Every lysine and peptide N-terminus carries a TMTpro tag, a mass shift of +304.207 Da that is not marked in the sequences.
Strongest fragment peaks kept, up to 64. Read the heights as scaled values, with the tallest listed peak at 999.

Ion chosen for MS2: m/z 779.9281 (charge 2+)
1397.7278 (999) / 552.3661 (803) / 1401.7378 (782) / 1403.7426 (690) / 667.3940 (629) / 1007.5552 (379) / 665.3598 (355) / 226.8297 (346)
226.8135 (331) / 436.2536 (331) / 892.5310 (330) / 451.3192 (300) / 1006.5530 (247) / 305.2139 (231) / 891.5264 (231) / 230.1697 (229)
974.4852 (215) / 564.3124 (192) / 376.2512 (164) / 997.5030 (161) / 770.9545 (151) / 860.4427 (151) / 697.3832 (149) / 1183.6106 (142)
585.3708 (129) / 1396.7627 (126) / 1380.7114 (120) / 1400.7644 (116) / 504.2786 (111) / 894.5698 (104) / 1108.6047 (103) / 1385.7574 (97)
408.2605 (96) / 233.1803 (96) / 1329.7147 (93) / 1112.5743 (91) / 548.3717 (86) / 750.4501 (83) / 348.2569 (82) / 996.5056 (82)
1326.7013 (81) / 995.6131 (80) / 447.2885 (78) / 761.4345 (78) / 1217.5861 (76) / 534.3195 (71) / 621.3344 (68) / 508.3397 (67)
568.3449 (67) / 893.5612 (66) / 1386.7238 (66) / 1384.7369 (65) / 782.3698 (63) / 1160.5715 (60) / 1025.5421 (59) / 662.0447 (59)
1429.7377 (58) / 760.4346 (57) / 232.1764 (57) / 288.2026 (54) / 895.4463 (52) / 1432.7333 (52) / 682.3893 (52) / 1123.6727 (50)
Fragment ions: 288.2026 y(2), 585.3708 y(5), 1025.5421 y(8), 1112.5743 y(9), 1183.6106 y(10), 376.2512 b(1), 447.2885 b(2), 534.3195 b(3), 697.3832 b(4), 860.4427 b(5), 974.4852 b(6), 1384.7369 b(10), 568.3449 y(5)-NH3, 682.3893 y(6)-NH3, 348.2569 a(1), 305.2139 tag ion
What it could be: {"AASYYNPSLLR": "fairly high, 90%"}
Bond coverage: 8 of 10
Protein match: Uncharacterized protein (Bd3554, Q6MHI8)
Location: 43-53
Species: Bdellovibrio bacteriovorus
Order not shown by the fragments: P7-L9

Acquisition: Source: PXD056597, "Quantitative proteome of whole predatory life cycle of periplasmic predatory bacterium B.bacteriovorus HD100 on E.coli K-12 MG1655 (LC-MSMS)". Sample organism: Bdellovibrio bacteriovorus HD100. Recorded for this sample: strain: HD100 and K-12 MG1655; material: cell pellet; genotype: wild type; medium: Ca/HEPES buffer. The sample was digested using trypsin. Analysis was carried out on Orbitrap Fusion Lumos.